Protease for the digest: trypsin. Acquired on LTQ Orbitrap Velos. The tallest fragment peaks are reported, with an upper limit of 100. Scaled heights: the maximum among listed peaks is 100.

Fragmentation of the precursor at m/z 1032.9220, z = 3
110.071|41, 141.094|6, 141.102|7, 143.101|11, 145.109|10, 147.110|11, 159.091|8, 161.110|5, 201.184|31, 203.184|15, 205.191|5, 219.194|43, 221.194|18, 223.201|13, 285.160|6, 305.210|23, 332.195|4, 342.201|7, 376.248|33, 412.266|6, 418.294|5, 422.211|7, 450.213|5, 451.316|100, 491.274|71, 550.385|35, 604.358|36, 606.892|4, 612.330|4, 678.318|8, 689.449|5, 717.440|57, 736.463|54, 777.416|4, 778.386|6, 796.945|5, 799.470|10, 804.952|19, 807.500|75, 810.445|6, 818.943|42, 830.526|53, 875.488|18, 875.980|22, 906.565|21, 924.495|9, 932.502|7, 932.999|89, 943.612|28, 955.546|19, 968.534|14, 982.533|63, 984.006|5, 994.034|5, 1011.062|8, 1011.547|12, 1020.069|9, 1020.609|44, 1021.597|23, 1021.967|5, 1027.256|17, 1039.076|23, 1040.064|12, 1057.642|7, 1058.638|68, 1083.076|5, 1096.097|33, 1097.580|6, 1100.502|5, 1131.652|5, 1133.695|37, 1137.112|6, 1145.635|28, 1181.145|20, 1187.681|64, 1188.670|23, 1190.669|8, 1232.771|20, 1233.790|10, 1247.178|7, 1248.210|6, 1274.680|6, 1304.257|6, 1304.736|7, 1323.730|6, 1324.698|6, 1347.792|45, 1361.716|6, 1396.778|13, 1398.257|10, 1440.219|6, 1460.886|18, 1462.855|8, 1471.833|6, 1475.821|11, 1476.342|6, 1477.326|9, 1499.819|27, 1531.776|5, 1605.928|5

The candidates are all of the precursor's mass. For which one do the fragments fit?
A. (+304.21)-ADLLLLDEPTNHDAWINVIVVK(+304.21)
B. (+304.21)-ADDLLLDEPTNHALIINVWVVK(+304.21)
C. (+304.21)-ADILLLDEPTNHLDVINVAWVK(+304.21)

C fits best.

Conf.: 99%
Peak assignments: y1 (451.316) | y2 (550.385) | y3 (736.463) | y4 (807.500) | y5 (906.565) | y6 (1020.609) | y7 (1133.695) | y8 (1232.771) | y9 (1347.792) | y10 (1460.886) | y11++ (799.470) | y14++ (955.546) | y15++ (1020.069) | y18++ (1190.669) | b1 (376.248) | b2 (491.274) | b3 (604.358) | b4 (717.440) | b5 (830.526) | b6 (943.612) | b7 (1058.638) | b8 (1187.681) | b11 (1499.819) | b12++ (818.943) | b13++ (875.488) | b14++ (932.999) | b15++ (982.533) | b16++ (1039.076) | b17++ (1096.097) | b18++ (1145.635) | b19++ (1181.145) | b21++ (1323.730) | y15-H2O++ (1011.062) | y15-NH3++ (1011.547) | b14-NH3++ (924.495) | b18-NH3++ (1137.112) | a4 (689.449) | a11 (1471.833) | p-NH3+++ (1027.256) | int(DIL) (342.201) | int(PTNHLD) (678.318) | H immonium (110.071) | W immonium (159.091) | whole tag (305.210)